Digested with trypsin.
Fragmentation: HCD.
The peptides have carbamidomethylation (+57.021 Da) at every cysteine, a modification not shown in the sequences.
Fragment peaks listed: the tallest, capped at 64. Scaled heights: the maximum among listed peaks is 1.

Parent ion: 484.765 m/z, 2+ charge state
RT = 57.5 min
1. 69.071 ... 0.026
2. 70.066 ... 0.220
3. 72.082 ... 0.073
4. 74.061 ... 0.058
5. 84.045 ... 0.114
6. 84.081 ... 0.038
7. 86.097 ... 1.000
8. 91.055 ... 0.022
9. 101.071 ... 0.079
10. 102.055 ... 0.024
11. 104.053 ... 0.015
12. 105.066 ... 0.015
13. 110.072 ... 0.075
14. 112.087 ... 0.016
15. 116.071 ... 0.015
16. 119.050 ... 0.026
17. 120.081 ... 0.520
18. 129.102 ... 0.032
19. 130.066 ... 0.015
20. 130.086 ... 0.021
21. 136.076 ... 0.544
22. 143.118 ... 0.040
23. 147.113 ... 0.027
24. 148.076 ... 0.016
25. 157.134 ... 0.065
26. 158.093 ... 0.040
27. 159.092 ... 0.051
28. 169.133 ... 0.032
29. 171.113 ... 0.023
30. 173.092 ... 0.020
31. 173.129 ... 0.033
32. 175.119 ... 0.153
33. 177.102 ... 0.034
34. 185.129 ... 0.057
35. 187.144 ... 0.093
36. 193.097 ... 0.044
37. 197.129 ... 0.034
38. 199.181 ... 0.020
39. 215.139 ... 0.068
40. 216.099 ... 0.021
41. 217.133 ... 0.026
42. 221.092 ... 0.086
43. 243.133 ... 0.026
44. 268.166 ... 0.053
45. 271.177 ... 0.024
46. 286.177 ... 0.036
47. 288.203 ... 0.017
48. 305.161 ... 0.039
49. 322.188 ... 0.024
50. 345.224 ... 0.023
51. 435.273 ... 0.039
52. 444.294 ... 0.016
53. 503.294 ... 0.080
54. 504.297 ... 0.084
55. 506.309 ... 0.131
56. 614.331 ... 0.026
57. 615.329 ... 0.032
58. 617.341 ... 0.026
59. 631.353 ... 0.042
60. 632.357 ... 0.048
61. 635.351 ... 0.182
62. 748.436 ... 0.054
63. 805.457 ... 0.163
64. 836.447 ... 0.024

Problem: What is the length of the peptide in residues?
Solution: 8 residues.

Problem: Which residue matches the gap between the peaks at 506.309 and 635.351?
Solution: The match is glutamate (E): gap 129.042, residue mass 129.043.

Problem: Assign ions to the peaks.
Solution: 175.119 -> y1, 322.188 -> y2, 435.273 -> y3, 506.309 -> y4, 635.351 -> y5, 748.436 -> y6, 805.457 -> y7, 221.092 -> b2, 158.093 -> y1-NH3, 305.161 -> y2-NH3, 617.341 -> y5-H2O, 193.097 -> a2, 143.118 -> internal GI-CO, 157.134 -> internal AL-CO, 171.113 -> internal GI, 185.129 -> internal AL, 215.139 -> internal IE-CO, 243.133 -> internal IE, 84.045 -> immonium E-H2O, 86.097 -> immonium L/I, 102.055 -> immonium E, 112.087 -> immonium R-NH3, 120.081 -> immonium F, 136.076 -> immonium Y

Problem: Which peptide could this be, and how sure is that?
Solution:
  YGIEALFR | firm

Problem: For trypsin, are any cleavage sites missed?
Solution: None were missed.

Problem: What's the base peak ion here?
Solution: Identity of m/z 86.097: immonium L/I - the immonium ion of leucine or isoleucine.

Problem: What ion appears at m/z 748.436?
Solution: Peak m/z 748.436 -> y6: the last 6 residues (IEALFR), charge 1+.